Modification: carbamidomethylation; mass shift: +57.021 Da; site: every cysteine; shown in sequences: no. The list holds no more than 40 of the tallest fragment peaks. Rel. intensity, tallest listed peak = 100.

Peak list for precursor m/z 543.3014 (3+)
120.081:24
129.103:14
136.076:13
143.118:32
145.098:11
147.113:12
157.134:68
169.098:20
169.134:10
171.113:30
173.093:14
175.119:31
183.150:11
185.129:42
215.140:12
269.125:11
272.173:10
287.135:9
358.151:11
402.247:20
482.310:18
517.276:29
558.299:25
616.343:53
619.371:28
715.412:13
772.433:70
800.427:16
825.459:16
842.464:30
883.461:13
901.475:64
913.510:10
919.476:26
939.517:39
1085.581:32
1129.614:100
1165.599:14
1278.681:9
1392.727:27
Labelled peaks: [(175.119, "y1"), (272.173, "y2"), (482.310, "y4"), (619.371, "y5"), (919.476, "y8"), (1129.614, "y10"), (171.113, "b2"), (143.118, "a2"), (287.135, "int. GASA")]
Sequence: LGASAVPLNADHPLPR
P(correct): 0.90
Close rivals: none
Modifications: none | Formula: C72H118N22O21 | Calculated mass: 1626.8842 Da | Precursor mass error: -1.1 ppm | Intensity explained: 27% | Cleavages seen: 7 of 15 | Order not shown by the fragments: L1-G2, A3-V6, P7-L8, N9-D11, P13-L14

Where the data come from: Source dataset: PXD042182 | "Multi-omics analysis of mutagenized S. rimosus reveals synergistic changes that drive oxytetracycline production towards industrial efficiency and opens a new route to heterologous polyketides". Taxon: Streptomyces rimosus subsp. rimosus. Experimental condition: material: cells. Proteolysis: trypsin. Mass spectrometer: Q Exactive HF. Fragment peaks have been charge-reduced to 1+ wherever their charge could be determined.